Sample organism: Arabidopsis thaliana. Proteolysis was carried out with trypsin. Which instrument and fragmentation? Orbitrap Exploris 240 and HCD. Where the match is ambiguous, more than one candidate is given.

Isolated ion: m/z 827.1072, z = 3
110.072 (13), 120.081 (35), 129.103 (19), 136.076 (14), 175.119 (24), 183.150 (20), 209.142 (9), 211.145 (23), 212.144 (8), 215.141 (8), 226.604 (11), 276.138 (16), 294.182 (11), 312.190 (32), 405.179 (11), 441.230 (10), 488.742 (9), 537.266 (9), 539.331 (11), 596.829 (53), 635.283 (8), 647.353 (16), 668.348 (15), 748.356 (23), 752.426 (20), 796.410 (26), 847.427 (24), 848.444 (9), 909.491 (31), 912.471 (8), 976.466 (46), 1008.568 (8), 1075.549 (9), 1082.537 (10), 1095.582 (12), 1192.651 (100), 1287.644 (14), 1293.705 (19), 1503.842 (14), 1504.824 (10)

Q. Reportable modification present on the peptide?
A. Yes, oxidation on M1.

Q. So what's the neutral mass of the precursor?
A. 2478.300 Da, calculated as (m/z − 1.00728) × 3.

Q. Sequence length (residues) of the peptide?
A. It has 21 residues.

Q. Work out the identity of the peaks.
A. y1 = 175.119; y3 = 441.230; y5 = 668.348; y6 = 796.410; y7 = 909.491; y8 = 1008.568; y9 = 1095.582; y10 = 1192.651; y10^2 = 596.829; y11 = 1293.705; y11^2 = 647.353; y13 = 1503.842; y13^2 = 752.426; b2 = 276.138; b3 = 405.179; b5 = 635.283; b6 = 748.356; b7 = 847.427; b8 = 976.466; b8^2 = 488.742; b9^2 = 537.266; b11 = 1287.644; b8-CH4SO = 912.471; b19-H2O^2 = 1075.549; internal PL-CO = 183.150; internal PL = 211.145; internal LT = 215.141; Imm-H = 110.072

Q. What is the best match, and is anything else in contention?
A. M[+15.9949]KETEIVEPLTPSVLQNLEHR
Match confidence: very strong
Runners-up: none in contention

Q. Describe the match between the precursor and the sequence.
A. Referenced to the computed m/z of 827.1002, the error is +8.4 ppm.